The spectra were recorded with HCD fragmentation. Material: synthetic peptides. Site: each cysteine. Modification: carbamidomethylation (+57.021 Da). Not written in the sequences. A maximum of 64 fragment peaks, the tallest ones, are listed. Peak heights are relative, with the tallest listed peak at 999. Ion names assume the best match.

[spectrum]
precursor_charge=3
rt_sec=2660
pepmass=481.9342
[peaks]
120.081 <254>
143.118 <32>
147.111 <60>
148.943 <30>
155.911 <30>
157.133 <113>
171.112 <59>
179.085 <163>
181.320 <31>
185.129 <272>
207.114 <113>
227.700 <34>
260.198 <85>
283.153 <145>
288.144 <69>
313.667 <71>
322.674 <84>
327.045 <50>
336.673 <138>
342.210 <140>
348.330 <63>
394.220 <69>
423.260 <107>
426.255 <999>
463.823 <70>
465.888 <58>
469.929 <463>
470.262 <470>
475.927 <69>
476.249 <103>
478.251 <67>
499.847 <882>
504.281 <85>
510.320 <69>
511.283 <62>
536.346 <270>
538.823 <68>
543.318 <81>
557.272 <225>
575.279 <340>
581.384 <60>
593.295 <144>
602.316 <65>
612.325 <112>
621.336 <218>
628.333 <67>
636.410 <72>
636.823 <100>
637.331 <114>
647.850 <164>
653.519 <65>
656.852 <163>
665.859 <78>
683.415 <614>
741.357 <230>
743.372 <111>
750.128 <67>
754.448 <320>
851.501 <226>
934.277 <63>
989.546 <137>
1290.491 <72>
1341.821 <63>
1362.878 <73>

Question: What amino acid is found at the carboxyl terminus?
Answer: Lysine [K].

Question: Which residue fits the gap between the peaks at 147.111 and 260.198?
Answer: For a gap of 113.087, the match is leucine or isoleucine (L/I), with residue mass 113.084.

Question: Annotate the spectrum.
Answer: {"y7^2": 426.255, "y5": 683.415, "b6-H2O": 575.279, "y6": 754.448, "b2": 185.129, "y4": 536.346, "imm. F": 120.081, "y7": 851.501, "y11-H2O^2": 621.336, "y12-H2O^2": 656.852, "b6": 593.295, "y5^2": 342.210, "a2": 157.133, "b8-H2O": 743.372, "y3": 423.260, "y2": 260.198, "y9-H2O^2": 504.281, "y12^2": 665.859, "precursor-H2O^3": 475.927, "y1": 147.111}

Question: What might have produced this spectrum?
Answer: IASFSSPAFLYLK
P(correct): 0.99

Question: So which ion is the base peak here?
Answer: The ion at m/z 426.255 is y7^2, corresponding to the last 7 residues (PAFLYLK), charge 2+.